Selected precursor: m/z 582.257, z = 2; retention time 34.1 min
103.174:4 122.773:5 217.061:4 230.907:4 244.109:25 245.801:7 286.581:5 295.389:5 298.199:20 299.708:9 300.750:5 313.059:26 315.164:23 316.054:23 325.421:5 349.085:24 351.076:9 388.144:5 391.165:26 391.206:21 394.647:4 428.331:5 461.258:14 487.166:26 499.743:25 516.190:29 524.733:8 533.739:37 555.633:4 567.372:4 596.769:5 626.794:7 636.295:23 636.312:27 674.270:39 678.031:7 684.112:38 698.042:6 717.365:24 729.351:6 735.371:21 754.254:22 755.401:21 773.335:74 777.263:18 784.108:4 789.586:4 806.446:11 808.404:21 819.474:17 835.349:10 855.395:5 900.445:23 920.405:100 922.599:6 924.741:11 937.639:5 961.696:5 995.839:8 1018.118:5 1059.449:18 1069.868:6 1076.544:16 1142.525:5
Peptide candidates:
1. GWFVY(+79.97)QQR: 90%
Matched intensity: 23%; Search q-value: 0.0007; Protein: Insulin-degrading enzyme (IDE, P14735); Protein's organism: Homo sapiens; Residues whose order the peaks leave open: G1-W2, Y5-R8
Explained peaks:
b2 244.109
y4 674.270
y5 773.335
y6 920.405

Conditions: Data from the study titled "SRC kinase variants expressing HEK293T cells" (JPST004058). Organism(s): Homo sapiens. Conditions of this sample: strain: HEK293T; material: cell lysate; extract: TiO2 phosphopeptide enrichment. Peptides were generated by digestion with trypsin.